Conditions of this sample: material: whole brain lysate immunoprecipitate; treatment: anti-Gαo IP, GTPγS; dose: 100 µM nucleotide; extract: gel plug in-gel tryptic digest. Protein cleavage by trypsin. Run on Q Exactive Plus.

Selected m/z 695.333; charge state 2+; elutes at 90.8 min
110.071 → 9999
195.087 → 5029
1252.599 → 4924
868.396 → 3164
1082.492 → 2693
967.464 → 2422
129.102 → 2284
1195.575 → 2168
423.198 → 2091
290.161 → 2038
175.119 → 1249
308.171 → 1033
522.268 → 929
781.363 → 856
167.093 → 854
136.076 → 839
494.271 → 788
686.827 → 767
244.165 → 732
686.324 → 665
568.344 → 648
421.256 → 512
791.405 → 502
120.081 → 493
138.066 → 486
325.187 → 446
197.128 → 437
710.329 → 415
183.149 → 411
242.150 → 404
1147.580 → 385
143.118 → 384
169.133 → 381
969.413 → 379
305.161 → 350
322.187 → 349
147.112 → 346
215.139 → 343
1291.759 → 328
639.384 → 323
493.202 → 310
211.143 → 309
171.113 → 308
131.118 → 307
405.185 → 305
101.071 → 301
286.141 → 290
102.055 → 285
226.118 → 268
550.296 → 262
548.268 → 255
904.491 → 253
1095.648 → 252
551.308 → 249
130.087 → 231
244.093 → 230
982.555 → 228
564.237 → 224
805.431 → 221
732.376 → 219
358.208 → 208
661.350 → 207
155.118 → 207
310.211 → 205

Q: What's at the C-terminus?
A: Arginine [R].

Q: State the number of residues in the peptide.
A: 12 residues in total.

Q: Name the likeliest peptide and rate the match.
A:
1. HGLDVSAC[Carbamidomethyl]EVFR, 99%

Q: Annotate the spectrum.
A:
ion	m/z
y1	175.119
y2	322.187
y3	421.256
y4	550.296
y5	710.329
y6	781.363
y7	868.396
y8	967.464
y9	1082.492
y10	1195.575
y11	1252.599
b2	195.087
b3	308.171
b4	423.198
b5	522.268
b9	969.413
y2-NH3	305.161
b3-H2O	290.161
b4-H2O	405.185
a2	167.093
a5	494.271
precursor-H2O^2	686.324
internal GL-CO	143.118
internal GL	171.113
internal GLD	286.141
imm. E	102.055
imm. H	110.071
imm. F	120.081
precursor-H2O^2 iso1	686.827

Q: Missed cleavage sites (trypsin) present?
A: Zero missed sites.

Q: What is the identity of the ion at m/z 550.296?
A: What appears at m/z 550.296 is y4, namely the last 4 residues (EVFR), charge 1+.

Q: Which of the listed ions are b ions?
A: b2, b3, b4, b5 and b9.

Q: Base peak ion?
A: The peak at m/z 110.071 comes from imm. H, that is, the immonium ion of histidine.